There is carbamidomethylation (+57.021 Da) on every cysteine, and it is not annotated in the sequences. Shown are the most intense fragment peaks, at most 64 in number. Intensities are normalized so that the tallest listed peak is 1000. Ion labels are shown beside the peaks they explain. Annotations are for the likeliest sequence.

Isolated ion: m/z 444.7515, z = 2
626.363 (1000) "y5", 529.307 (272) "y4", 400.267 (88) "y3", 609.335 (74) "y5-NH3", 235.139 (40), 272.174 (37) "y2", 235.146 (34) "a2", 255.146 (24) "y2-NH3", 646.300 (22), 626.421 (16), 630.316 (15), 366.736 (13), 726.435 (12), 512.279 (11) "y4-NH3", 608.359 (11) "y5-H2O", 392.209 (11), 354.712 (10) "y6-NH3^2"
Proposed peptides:
- YVPEKPR 99%
Modified residues: none | Molecular formula: C41H65N11O11 | Matched intensity: 92% | Bond coverage: 4 of 6 | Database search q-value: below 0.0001 | From protein: DNA topoisomerase 1 (topA, Q578A3) | Taxon: Brucella abortus | Observed mass: 887.488 Da | Residues the ladder does not order: Y1-V2, P6-R7

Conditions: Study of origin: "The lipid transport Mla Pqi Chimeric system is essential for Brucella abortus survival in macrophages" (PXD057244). Species sampled: Brucella abortus. Cells lysed with DDM buffer and sonicated; avidin blocking; MpcA-StrepTag affinity purification on MagStrep XT beads; FASP tryptic digestion; LC-MS/MS on a timsTOF Pro. The proteins underwent trypsin digestion. What were the spectra measured on? timsTOF Pro.